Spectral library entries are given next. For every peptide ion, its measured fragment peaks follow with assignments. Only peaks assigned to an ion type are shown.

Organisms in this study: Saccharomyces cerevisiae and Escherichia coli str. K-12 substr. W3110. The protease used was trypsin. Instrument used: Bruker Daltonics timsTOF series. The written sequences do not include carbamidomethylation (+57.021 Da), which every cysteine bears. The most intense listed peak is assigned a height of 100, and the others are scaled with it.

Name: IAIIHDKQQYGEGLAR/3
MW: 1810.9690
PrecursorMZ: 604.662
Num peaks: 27
298.213 6 b3
364.234 8 internal IIH
381.186 8 internal HDK
416.258 10 y4
479.260 4 internal IIHD
527.290 4 y5-H2O
545.301 18 y5
602.325 66 y6
632.813 14 y11^2+
692.332 15 y12-H2O^2+
765.387 41 y7
791.478 5 b7
876.415 20 y8-NH3
893.445 19 y8
919.528 6 b8
1004.468 9 y9-NH3
1021.510 15 y9
1149.591 13 y10
1264.621 15 y11
1384.653 18 y12-NH3
1401.683 100 y12
1497.762 15 y13-NH3
1514.774 58 y13
1610.821 4 y14-NH3
1627.854 62 y14
1681.881 9 y15-NH3
1698.893 29 y15
ID confidence: very strong

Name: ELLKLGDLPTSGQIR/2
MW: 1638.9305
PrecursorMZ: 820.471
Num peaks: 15
484.310 2 b4
560.313 2 y5
579.388 4 b5-H2O
597.396 7 b5
758.412 9 y7
769.444 3 b7
871.501 4 y8
882.529 1 b8
986.521 2 y9
1043.545 13 y10
1156.629 8 y11
1284.725 8 y12
1397.801 4 y13
1510.889 1 y14
1639.932 100 prec
ID confidence: very strong

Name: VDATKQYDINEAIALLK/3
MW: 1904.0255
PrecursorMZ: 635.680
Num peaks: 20
260.195 19 y2
286.138 11 b3
298.211 9 internal IAL
369.251 15 internal AIAL
373.283 32 y3
427.255 23 y8-H2O^2+
444.319 52 y4
535.249 16 internal KQYD
557.411 20 y5
625.339 16 b6-H2O
628.443 59 y6
643.344 44 b6
757.489 73 y7
854.498 22 y8-NH3
871.529 74 y8
921.430 100 b8
967.588 10 y9-NH3
1034.510 10 b9
1788.935 35 y16-NH3
1805.958 46 y16
ID confidence: very strong

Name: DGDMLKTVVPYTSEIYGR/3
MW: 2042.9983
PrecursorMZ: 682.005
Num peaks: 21
395.205 10 y3
428.288 12 internal KTVV
471.740 7 b9-NH3^2+
508.287 17 y4
528.769 7 b10^2+
532.203 11 b5
534.253 6 y9-H2O^2+
592.789 6 y10^2+
637.322 17 y5
660.304 9 b6
676.343 8 prec-NH3^3+
724.362 53 y6
743.330 6 b7-H2O
761.355 21 b7
825.408 84 y7
842.403 31 b8-H2O
860.422 39 b8
959.488 68 b9
988.472 58 y8
1067.526 8 y9-H2O
1085.521 100 y9
ID confidence: very strong

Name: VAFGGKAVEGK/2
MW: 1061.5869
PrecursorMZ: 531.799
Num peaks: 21
257.157 4 internal GKA
262.119 5 internal FGG
315.163 9 y3-H2O
333.179 10 y3
364.701 5 y8-NH3^2+
375.208 5 b4
432.237 14 y4
446.746 46 y9^2+
482.262 34 y10^2+
485.269 7 y5-H2O
503.276 18 y5
560.317 39 b6
631.357 12 b7
631.376 10 y6
670.391 4 y7-H2O
688.395 20 y7
727.399 5 y8-H2O
745.417 100 y8
892.485 53 y9
945.508 8 y10-H2O
963.522 30 y10
ID confidence: very strong